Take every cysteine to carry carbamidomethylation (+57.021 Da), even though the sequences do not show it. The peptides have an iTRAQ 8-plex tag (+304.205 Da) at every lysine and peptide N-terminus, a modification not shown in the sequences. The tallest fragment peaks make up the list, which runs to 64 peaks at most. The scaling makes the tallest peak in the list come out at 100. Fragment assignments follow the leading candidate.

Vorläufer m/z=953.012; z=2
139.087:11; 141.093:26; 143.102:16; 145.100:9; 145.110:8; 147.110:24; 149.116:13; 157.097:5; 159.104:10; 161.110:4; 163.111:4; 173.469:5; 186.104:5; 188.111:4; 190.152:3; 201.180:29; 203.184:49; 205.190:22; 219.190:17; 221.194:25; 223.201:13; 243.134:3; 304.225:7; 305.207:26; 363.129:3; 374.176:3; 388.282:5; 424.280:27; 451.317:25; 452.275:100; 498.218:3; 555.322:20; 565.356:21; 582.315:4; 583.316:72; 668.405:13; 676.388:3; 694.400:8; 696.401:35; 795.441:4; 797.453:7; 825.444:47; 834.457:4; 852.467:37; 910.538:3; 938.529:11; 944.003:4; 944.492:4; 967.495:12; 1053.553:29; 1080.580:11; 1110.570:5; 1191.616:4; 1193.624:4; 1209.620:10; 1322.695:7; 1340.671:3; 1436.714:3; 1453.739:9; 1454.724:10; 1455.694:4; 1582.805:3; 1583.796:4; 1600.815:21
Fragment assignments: 452.275 is b1 | 583.316 is b2 | 825.444 is b4 | 852.467 is y5 | 696.401 is b3 | 1053.553 is b6 | 424.280 is a1 | 451.317 is y1 | 565.356 is y2 | 555.322 is a2 | 668.405 is a3 | 967.495 is y6 | 938.529 is b5 | 1080.580 is y7 | 1209.620 is y8 | 1454.724 is b10 | 1453.739 is y10 | 694.400 is y3 | 1322.695 is y9 | 797.453 is a4 | 1110.570 is b7 | 795.441 is y4 | 1193.624 is b8-H2O | 1191.616 is y8-H2O | 834.457 is y5-H2O | 944.492 is precursor-NH3²⁺ | 944.003 is precursor-H2O²⁺ | 243.134 is IE internal | 1436.714 is b10-H2O | 1340.671 is b9 | 676.388 is y3-H2O
Proposed sequence: FMIELDGTENK (confidence 99%)
Calculated monoisotopic mass: 1904.0175 Da; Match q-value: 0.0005; Precursor neutral mass: 1904.009 Da

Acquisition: Sampled organism(s): Sus scrofa domesticus. Sample conditions: run type: fraction series; strain: Duroc x Landrace x Large White crossbred; material: longissimus dorsi skeletal muscle; multiplexed diets: control (1.31% lysine), lysine deficiency (0.83% lysine), lysine rescue, pooled reference; fraction: 10. The sample was digested using trypsin. Instrument = Orbitrap Fusion; fragmentation = HCD.